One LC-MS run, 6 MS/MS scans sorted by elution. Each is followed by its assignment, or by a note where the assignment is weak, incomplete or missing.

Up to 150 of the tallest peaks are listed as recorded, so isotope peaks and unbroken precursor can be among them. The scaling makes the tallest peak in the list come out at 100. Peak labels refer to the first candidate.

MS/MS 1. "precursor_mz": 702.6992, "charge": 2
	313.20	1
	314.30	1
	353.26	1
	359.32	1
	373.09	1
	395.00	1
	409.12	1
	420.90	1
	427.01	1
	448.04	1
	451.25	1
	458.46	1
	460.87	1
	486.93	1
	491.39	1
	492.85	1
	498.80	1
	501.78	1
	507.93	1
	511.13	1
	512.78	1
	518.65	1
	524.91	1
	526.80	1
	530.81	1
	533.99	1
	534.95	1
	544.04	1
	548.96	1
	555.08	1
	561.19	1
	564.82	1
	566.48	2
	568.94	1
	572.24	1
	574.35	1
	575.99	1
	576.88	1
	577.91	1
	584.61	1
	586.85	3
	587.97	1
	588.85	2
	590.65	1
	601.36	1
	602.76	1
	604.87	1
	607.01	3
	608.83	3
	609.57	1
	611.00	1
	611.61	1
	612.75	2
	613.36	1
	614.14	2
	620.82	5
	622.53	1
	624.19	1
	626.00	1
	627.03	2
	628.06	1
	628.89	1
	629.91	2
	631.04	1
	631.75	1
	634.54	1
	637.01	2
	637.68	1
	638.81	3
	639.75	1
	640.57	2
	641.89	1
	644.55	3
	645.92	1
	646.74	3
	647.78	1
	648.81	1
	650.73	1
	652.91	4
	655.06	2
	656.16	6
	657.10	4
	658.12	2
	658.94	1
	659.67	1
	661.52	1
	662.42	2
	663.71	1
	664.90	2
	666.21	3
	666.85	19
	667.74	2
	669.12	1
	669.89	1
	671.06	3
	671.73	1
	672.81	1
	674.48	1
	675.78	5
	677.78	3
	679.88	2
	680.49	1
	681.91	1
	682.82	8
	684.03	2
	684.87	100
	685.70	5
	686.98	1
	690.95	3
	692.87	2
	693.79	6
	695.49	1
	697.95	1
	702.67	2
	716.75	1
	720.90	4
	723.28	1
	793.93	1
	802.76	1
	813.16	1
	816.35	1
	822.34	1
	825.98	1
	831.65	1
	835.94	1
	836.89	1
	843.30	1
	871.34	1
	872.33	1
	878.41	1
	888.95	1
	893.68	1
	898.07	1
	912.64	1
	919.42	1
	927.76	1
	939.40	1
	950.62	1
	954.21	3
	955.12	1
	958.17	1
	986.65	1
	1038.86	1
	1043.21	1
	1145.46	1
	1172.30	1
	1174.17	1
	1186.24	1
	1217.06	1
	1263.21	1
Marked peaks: none
Peptide call: unknown

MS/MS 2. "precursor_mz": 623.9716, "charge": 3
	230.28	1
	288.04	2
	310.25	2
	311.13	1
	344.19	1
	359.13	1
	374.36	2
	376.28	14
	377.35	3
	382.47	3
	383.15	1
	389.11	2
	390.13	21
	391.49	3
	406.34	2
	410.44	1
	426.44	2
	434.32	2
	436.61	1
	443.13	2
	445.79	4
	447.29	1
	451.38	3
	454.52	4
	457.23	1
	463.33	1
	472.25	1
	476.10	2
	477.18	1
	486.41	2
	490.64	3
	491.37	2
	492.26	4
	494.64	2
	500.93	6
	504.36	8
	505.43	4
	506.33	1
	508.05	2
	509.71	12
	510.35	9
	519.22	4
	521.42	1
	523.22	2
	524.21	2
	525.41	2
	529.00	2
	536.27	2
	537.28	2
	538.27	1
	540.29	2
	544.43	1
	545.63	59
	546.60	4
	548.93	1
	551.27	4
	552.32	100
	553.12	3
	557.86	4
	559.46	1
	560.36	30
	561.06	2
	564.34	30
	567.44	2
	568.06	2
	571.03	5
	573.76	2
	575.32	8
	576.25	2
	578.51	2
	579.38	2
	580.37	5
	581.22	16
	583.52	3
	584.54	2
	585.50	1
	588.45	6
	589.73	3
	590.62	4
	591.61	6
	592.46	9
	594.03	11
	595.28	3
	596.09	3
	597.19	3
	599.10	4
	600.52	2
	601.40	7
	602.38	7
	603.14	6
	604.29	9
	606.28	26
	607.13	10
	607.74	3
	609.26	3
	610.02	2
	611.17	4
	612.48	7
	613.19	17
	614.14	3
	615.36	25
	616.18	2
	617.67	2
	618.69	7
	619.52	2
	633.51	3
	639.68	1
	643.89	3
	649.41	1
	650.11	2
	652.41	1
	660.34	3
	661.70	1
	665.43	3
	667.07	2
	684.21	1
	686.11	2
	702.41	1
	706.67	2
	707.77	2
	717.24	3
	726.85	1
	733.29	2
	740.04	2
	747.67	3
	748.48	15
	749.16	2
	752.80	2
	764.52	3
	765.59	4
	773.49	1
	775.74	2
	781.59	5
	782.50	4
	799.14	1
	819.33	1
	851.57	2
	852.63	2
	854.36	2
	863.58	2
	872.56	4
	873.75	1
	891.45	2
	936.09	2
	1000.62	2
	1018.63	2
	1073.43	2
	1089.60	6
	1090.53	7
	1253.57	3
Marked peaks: none
Peptide call: unknown

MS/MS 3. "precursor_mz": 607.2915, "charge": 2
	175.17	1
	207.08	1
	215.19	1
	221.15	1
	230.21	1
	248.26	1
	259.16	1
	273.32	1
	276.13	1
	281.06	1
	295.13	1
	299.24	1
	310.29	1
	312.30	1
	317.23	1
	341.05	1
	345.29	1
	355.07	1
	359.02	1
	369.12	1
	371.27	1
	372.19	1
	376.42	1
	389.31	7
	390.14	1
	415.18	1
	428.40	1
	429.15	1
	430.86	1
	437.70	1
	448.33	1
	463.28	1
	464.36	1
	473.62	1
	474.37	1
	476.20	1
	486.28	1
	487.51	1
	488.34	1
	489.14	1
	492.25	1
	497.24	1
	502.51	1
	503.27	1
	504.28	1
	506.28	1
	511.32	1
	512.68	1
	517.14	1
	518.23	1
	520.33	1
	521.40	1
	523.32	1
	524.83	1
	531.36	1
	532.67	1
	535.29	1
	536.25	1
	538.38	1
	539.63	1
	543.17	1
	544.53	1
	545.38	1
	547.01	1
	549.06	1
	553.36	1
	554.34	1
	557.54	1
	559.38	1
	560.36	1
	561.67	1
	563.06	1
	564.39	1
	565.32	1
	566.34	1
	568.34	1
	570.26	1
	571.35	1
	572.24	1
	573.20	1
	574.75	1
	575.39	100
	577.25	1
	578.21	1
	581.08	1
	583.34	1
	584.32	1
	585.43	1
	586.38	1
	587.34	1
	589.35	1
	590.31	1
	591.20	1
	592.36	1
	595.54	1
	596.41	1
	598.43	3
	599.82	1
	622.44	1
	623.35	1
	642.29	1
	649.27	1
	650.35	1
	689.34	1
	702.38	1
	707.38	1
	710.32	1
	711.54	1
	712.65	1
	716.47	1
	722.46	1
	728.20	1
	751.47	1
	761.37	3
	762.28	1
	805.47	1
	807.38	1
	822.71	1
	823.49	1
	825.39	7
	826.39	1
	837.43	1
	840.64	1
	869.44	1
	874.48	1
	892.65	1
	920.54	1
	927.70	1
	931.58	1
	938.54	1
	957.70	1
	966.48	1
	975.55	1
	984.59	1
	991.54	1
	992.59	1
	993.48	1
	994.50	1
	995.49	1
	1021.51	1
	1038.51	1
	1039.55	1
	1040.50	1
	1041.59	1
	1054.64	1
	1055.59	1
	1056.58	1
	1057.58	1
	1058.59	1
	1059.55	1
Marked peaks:
| m/z | ion |
|---|---|
| 389.31 | y3 |
| 825.39 | b5 |
| 598.43 | parent-H2O^2 |
| 390.14 | y3+i |
| 826.39 | b5+i |
Peptide call: [+229.1629]-DMM[+15.9949]SDLTR
Reliability: 0.50
Alternative assignments: [+229.1629]-DM[+15.9949]MSDLTR (prob. 0.40)
Same sequence; the site is what is uncertain.

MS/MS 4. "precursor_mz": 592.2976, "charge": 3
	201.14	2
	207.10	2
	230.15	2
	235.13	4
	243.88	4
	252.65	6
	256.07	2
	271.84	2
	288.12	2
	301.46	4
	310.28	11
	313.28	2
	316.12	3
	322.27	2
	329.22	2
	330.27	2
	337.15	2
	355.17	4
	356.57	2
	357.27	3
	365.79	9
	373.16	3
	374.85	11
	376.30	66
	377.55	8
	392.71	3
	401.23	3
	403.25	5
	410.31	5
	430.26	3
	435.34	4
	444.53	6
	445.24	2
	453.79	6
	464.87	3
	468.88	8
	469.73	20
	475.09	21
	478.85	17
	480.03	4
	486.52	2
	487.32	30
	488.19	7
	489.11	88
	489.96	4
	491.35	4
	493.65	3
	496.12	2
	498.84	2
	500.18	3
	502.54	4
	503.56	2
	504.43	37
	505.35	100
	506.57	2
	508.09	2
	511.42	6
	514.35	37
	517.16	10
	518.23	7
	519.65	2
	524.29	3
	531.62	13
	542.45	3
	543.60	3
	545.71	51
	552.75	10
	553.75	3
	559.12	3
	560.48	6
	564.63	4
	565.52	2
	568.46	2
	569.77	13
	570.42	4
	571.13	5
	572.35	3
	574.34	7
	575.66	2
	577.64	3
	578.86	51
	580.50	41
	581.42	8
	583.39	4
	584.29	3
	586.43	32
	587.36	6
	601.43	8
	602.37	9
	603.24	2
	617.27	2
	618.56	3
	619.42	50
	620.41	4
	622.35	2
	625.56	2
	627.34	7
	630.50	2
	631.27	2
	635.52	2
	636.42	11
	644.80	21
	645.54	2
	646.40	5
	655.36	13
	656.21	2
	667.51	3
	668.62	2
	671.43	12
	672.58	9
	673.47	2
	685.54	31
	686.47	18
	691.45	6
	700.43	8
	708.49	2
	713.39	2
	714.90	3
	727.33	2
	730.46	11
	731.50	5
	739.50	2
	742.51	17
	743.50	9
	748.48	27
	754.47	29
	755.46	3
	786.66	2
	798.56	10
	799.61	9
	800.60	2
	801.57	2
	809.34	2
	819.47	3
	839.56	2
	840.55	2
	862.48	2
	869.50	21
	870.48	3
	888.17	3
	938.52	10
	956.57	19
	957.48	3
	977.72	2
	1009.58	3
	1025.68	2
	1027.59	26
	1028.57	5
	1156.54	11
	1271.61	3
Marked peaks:
| m/z | ion |
|---|---|
| 376.30 | y1 |
| 504.43 | y2 |
| 619.42 | y3 |
| 310.28 | y3^2 |
| 748.48 | y4 |
| 374.85 | y4^2 |
| 819.47 | y5 |
| 410.31 | y5^2 |
| 453.79 | y6^2 |
| 511.42 | y7^2 |
| 524.29 | b2 |
| 655.36 | b3 |
| 754.47 | b4 |
| 869.50 | b5 |
| 956.57 | b6 |
| 478.85 | b6^2 |
| 1027.59 | b7 |
| 514.35 | b7^2 |
| 1156.54 | b8 |
| 578.86 | b8^2 |
| 1271.61 | b9 |
| 636.42 | b9^2 |
| 601.43 | y3-H2O |
| 602.37 | y3-NH3 |
| 730.46 | y4-H2O |
| 938.52 | b6-H2O |
| 469.73 | b6-H2O^2 |
| 1009.58 | b7-H2O |
| 505.35 | b7-H2O^2 |
| 569.77 | b8-H2O^2 |
| 586.43 | parent-H2O^3 |
| 603.24 | y3-NH3+i |
| 620.41 | y3+i |
| 656.21 | b3+i |
| 755.46 | b4+i |
| 870.48 | b5+i |
| 957.48 | b6+i |
| 1028.57 | b7+i |
Peptide call: [+229.1629]-YMMVDSAEDQK[+229.1629]
Reliability: 0.99
Alternative assignments: none
Precursor mass error: +1.5 ppm

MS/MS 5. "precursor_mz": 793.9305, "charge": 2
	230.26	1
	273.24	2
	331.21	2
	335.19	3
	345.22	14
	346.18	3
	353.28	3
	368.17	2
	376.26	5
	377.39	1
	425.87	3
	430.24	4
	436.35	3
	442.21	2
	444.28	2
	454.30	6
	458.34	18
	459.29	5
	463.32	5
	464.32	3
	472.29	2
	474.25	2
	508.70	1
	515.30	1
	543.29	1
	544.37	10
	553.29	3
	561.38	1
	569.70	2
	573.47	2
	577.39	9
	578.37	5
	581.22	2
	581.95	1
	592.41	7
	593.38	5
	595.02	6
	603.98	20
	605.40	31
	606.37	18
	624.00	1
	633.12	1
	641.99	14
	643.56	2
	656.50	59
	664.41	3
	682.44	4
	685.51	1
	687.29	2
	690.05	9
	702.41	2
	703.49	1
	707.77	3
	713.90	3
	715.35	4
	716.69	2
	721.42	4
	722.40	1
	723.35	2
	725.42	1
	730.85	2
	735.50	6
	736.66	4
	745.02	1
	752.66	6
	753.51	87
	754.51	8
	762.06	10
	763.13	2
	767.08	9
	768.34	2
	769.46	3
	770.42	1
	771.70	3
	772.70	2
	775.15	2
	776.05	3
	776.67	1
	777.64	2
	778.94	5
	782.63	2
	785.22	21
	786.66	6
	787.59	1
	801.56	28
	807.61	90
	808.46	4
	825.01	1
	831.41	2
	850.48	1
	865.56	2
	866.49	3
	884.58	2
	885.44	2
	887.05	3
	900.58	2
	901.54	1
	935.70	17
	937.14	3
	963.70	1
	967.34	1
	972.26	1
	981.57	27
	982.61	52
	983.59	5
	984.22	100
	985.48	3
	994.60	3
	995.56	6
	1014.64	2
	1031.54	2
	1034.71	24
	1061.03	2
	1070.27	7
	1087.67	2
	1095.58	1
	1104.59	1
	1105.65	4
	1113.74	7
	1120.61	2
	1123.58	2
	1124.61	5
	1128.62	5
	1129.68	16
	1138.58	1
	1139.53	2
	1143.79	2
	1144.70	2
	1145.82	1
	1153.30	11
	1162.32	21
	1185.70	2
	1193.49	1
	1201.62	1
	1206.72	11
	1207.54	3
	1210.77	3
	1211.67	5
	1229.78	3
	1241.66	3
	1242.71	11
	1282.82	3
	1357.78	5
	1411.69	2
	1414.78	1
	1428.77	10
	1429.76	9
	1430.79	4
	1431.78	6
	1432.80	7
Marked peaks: none
Peptide call: unknown

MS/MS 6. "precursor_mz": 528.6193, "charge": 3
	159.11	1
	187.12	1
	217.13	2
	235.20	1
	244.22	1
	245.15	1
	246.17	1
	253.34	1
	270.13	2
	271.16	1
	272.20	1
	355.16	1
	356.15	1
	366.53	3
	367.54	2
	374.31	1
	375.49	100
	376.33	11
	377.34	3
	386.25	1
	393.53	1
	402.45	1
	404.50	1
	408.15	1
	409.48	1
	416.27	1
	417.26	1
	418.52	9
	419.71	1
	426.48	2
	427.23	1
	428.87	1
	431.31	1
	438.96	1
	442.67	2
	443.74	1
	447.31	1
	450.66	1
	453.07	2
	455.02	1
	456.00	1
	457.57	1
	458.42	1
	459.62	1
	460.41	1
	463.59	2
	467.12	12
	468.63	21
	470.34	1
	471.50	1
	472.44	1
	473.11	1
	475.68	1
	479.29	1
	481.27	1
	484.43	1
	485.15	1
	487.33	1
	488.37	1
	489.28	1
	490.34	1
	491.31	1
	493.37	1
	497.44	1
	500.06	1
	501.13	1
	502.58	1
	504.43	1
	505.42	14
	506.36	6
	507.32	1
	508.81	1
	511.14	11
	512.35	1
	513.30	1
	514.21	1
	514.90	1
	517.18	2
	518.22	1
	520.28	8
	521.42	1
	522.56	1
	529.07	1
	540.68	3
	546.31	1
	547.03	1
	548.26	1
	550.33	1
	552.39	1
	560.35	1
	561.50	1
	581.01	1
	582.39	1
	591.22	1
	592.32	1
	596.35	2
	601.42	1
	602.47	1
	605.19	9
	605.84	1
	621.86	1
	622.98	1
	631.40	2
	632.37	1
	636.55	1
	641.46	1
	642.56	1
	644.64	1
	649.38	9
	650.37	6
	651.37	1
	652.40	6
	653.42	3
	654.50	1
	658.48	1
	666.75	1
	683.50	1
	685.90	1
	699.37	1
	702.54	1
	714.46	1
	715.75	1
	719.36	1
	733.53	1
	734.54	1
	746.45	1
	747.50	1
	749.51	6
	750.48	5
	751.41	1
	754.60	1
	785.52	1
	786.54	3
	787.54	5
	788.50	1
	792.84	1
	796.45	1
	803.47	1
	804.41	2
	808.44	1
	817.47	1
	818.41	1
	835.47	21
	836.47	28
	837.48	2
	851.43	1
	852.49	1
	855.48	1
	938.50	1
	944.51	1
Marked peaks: none
Peptide call: not identified

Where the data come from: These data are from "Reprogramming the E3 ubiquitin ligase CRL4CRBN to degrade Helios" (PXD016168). Sample source (organism): Homo sapiens. Protein cleavage by trypsin. Measured on Orbitrap Fusion Lumos (CID). The fragment scans are low resolution (about ±0.5 m/z).